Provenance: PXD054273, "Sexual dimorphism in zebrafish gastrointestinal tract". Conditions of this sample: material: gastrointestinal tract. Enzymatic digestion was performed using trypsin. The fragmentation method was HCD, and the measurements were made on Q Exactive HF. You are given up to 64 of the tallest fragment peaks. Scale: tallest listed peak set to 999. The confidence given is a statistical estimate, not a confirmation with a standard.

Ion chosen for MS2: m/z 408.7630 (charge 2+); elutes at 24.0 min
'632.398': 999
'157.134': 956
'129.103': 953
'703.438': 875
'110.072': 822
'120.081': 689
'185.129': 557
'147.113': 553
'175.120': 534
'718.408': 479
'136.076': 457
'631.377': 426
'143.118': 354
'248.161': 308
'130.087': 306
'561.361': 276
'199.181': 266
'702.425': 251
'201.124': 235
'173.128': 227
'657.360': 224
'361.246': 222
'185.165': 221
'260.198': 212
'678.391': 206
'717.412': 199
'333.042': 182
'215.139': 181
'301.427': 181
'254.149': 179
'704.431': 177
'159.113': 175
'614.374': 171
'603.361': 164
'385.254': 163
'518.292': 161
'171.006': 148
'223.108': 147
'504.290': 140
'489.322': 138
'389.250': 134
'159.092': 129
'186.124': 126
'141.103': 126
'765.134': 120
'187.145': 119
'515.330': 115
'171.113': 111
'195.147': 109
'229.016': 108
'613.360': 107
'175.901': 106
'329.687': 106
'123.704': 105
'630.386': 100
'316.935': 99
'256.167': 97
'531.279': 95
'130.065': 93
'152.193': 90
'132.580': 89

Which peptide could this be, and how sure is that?
LAASLLTK 0.99

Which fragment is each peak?
y1-H2O: 129.103
y1-NH3: 130.087
y1: 147.113
a2: 157.134
b2: 185.129
y2: 248.161
b3: 256.167
y3: 361.246
y5: 561.361
y6: 632.398
y7: 703.438

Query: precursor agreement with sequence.
Calculated m/z 408.7631 implies an error of -0.3 ppm.

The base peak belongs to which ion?
For m/z 632.398, the assignment is y6: the last 6 residues (ASLLTK), charge 1+.

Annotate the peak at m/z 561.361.
m/z 561.361 = y5; the last 5 residues (SLLTK), charge 1+.

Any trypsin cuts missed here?
Zero.